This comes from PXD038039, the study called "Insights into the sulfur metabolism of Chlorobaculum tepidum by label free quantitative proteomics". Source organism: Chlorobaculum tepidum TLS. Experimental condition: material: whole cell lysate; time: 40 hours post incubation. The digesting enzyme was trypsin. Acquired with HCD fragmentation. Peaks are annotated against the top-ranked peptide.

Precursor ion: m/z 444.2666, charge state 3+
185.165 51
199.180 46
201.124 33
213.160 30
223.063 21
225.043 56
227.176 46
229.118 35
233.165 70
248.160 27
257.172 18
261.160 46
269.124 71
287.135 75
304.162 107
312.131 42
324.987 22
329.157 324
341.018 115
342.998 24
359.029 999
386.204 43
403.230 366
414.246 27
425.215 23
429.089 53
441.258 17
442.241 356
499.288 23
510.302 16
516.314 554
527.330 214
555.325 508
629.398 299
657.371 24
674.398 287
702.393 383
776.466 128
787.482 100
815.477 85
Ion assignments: 516.314: y4, 555.325: b5, 702.393: b6, 403.230: y3, 442.241: b4, 329.157: b3, 629.398: y5, 674.398: a6, 527.330: a5, 776.466: y6, 304.162: y2, 787.482: a7, 815.477: b7, 287.135: y2-NH3, 233.165: internal LF-CO, 185.165: internal LV-CO, 227.176: internal LL, 199.180: internal LL-CO, 261.160: internal LF, 386.204: y3-NH3, 312.131: b3-NH3, 229.118: internal DL, 201.124: internal DL-CO, 213.160: internal LV, 414.246: a4, 499.288: y4-NH3, 425.215: b4-NH3
Ranked matches:
#1 RGDLLFLLVER (almost certain, 99%)
PTMs: none | Monoisotopic mass: 1329.7769 Da | Error: +0.8 ppm | Matched intensity: 75% | Bonds covered: 7 of 10 | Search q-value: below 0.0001 | From protein: Serine protease (CT1447, Q8KCH4) | Organism: Chlorobaculum tepidum | Measured neutral mass: 1329.778 Da | Residues whose order the peaks leave open: R1-D3, E10-R11